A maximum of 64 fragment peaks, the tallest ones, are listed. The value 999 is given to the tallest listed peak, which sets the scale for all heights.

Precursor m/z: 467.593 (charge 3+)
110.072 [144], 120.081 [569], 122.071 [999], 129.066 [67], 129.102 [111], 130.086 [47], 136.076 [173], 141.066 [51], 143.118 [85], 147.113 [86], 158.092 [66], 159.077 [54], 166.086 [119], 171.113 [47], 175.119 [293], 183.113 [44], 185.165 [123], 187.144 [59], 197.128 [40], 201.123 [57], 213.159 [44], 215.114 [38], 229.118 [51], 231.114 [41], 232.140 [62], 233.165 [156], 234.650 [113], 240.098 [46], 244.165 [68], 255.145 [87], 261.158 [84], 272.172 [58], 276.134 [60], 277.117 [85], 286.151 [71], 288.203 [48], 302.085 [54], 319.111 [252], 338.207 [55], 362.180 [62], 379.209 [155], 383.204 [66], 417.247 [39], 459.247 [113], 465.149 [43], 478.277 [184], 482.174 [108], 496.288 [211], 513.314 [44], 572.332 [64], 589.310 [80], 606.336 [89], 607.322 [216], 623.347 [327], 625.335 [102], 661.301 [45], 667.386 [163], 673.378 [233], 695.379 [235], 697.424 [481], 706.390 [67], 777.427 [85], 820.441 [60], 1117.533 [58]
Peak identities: y1 at 175.119, y2 at 232.140, y3 at 379.209, y4 at 478.277, y5 at 607.322, y6 at 706.390, y7 at 777.427, b2 at 286.151, b3 at 383.204, b4 at 496.288, b6 at 695.379, y1-NH3 at 158.092, y2-NH3 at 215.114, y3-NH3 at 362.180, b5-H2O at 606.336, a6 at 667.386, Imm-F at 120.081
Sequence: REPIQAVQ(+0.98)VFGR
Est. probability: 95%
Modified residues: deamidation on Q8
Formula: C62H101N19O18
Matched intensity: 33%
Bonds covered: 10 of 11
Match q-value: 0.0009
Observed mass: 1399.757 Da
Order taken from the database: R1-E2

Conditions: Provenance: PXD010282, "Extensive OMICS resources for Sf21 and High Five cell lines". The study's record names Spodoptera frugiperda and Trichoplusia ni. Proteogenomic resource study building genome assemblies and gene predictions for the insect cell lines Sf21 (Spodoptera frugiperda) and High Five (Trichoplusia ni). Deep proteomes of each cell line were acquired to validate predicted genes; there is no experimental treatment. The sample: strain: Sf21; material: cells; extract: tryptic peptides, high pH reversed-phase prefractionated; method: MaxQuant Andromeda peak list, HCD FTMS. The digesting enzyme was trypsin. Charge deconvolution was applied to those fragments whose charge was readable.